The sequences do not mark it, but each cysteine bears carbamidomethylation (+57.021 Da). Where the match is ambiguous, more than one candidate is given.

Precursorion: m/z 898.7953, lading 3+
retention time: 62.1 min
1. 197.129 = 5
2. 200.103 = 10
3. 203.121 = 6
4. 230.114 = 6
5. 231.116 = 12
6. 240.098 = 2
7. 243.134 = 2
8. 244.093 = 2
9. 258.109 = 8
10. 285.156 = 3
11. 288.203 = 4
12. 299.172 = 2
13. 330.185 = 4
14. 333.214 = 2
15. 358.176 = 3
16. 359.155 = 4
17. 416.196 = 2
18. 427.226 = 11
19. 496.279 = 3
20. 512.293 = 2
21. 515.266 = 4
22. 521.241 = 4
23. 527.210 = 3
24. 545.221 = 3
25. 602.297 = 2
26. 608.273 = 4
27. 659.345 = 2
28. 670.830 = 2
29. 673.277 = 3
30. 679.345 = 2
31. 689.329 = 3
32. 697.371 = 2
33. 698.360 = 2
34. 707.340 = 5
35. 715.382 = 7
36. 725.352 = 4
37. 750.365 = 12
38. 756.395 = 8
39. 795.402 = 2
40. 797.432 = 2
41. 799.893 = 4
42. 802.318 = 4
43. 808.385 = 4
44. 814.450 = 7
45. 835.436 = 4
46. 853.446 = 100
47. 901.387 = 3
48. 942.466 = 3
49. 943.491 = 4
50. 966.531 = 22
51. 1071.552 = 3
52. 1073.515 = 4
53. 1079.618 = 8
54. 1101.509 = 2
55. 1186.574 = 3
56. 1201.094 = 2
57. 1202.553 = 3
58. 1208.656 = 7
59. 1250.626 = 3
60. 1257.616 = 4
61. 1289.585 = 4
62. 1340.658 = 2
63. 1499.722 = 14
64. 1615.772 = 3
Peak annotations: y7 at 853.446; y8 at 966.531; b2 at 231.116; y7^2 at 427.226; y9 at 1079.618; internal-EQ at 258.109; y6 at 756.395; b8 at 814.450; b7 at 715.382; y10 at 1208.656; a2 at 203.121; internal-TQ at 230.114; internal-PPYYSV at 707.340; internal-TQE at 359.155; b5 at 515.266; y7-H2O at 835.436; internal-PPYY at 521.241; internal-PPYYS at 608.273; b9 at 943.491; b3 at 330.185; b12 at 1257.616; y4 at 496.279; b11 at 1186.574; internal-VGQ at 285.156; b10 at 1071.552; internal-PPY at 358.176; b15 at 1615.772; y3 at 333.214; b6 at 602.297; b7-H2O at 697.371; internal-EQ-H2O at 240.098; b7-NH3 at 698.360; internal-MVGQ at 416.196; b13-H2O at 1340.658; internal-QD at 244.093; internal-EI at 243.134; y5 at 659.345
Sequences that fit: {"VMVGQSLVEQDATQEIIPPYYSVK": "firm, 99%"}
Theoretical neutral mass: 2693.3622 Da
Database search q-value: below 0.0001
Species: Photorhabdus laumondii
Measured neutral mass: 2693.364 Da
Order not shown by the fragments: V1-M2, G4-Q5, T13-Q14, S22-K24

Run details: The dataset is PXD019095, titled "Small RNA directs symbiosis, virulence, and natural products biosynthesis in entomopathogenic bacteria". The sample originates from Photorhabdus laumondii. Protein cleavage by trypsin. Measurements were performed with Q Exactive as the instrument.